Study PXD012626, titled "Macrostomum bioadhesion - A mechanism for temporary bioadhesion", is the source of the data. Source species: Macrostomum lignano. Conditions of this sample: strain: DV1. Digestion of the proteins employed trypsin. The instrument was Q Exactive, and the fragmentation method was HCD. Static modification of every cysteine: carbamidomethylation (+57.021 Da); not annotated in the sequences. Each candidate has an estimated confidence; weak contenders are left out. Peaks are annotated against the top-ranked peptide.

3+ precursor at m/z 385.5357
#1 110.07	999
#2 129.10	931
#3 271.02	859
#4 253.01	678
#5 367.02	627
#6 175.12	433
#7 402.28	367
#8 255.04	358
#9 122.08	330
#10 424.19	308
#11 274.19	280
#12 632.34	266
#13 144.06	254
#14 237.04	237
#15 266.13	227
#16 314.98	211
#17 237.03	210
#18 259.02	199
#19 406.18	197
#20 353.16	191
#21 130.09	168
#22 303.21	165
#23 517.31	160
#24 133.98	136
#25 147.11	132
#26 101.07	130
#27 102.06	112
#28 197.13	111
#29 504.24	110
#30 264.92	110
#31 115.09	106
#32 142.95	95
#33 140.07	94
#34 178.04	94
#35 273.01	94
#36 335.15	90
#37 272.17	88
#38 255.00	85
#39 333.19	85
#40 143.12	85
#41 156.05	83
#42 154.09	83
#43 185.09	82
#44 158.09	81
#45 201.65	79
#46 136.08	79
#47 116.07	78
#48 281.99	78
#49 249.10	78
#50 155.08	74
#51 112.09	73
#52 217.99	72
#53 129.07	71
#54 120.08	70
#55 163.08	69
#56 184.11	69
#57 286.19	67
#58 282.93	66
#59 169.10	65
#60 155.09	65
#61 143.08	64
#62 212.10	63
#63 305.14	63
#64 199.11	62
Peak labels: 147.11 (y1), 303.21 (y2), 402.28 (y3), 201.65 (y3(2+)), 517.31 (y4), 632.34 (y5), 266.13 (b2), 353.16 (b3), 424.19 (b4), 129.10 (y1-H2O), 130.09 (y1-NH3), 286.19 (y2-NH3), 249.10 (b2-NH3), 335.15 (b3-H2O), 406.18 (b4-H2O), 101.07 (Q immonium), 110.07 (H immonium), 112.09 (R-NH3 immonium)
Top hit: HQSAVDDVRK
Confidence: very high, 99%
PTMs: none
Calculated mass: 1153.5840 Da
Bond coverage: 8 of 9
Observed mass: 1153.585 Da
Stretches of unproven order: H1-Q2